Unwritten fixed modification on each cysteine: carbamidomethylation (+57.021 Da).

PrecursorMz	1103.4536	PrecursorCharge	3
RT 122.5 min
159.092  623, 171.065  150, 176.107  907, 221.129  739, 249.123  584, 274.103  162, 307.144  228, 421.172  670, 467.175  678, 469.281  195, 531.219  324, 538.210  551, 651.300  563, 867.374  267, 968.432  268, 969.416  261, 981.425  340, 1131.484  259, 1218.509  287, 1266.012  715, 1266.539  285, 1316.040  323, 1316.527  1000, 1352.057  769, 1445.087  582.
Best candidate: FTGDWATGYCSTHNYGSGQSYTSELACCK (prob. 0.90)
Modified residues: only the fixed ones; Protein match: Uncharacterized protein (THAPSDRAFT_8028, B8C872); Location: 42-70; Order taken from the database: F1-T2, G3-D4, W5-A6, T7-T12, H13-Q19, S23-E24, C28-K29
Fragment assignments: a2 at 221.129 | y3 at 467.175 | b4 at 421.172 | Imm-W at 159.092 | b2 at 249.123 | y5 at 651.300 | y4 at 538.210 | y17²⁺ at 981.425 | y23²⁺ at 1316.040 | y10 at 1218.509 | y8 at 968.432 | y7 at 867.374 | y9 at 1131.484 | y2 at 307.144 | internal TGD at 274.103

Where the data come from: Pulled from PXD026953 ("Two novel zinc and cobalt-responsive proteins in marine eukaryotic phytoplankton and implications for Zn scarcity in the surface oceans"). Recorded for this sample: organism: Thalassiosira pseudonana; strain: CCMP1335; material: whole cells; treatment: cobalt added (no zinc); time: log phase; medium: EDTA-buffered trace metal seawater medium. The digest was prepared with trypsin. The instrument used was Q Exactive.